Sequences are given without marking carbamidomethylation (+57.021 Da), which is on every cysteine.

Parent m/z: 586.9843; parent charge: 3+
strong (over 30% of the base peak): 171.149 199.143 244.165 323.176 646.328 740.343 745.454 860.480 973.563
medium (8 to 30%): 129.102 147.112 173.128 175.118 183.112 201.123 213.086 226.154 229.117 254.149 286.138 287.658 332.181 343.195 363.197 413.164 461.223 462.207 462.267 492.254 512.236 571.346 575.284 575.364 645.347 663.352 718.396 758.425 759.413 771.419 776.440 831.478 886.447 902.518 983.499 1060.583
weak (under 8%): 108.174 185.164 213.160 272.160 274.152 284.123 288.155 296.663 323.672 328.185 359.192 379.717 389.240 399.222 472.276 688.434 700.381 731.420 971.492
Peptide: QGVGHLALPDAEVLDPK
Confidence in the match: very high, 99%
Other possibilities: n/a
Chemical formula: C78H127N21O25 | Calculated monoisotopic mass: 1757.9312 Da | Error: -0.1 ppm | Order not fixed by the main ion series: Q1-L6
Peak labels: y2 (244.165), b7-NH3 (646.328), b7-H2O²⁺ (323.176), y9 (983.499), b8-NH3 (759.413), y9²⁺ (492.254), y1-H2O (129.102), y5 (571.346), internal PDAE (413.164), b6-H2O²⁺ (287.658), y8 (886.447), b7 (663.352), b8 (776.440), y7 (771.419), b5-NH3 (462.207), y1 (147.112), y2-H2O (226.154), b5-H2O (461.223), b8-H2O (758.425), b6-NH3 (575.284), b7-H2O (645.347), b7²⁺ (332.181), internal PDAEV (512.236), b7-NH3²⁺ (323.672), y4 (472.276), y6 (700.381), internal PDA (284.123), b6²⁺ (296.663), b8-H2O²⁺ (379.717), b10-NH3 (971.492), internal VLD (328.185), y3 (359.192)
Likely interfering peptide: VVIDGLLVTSR/2 at m/z 586.36, with y1 (175.118), b2 (199.143), y3 (363.197), y4 (462.267), y6 (688.434), y7 (745.454), y8 (860.480), y9 (973.563)

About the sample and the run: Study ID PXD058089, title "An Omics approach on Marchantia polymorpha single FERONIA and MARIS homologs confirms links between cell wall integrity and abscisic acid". The biological material was derived from Marchantia polymorpha. The digestion used trypsin. Fragmentation was carried out by HCD, with Q Exactive Plus as the instrument.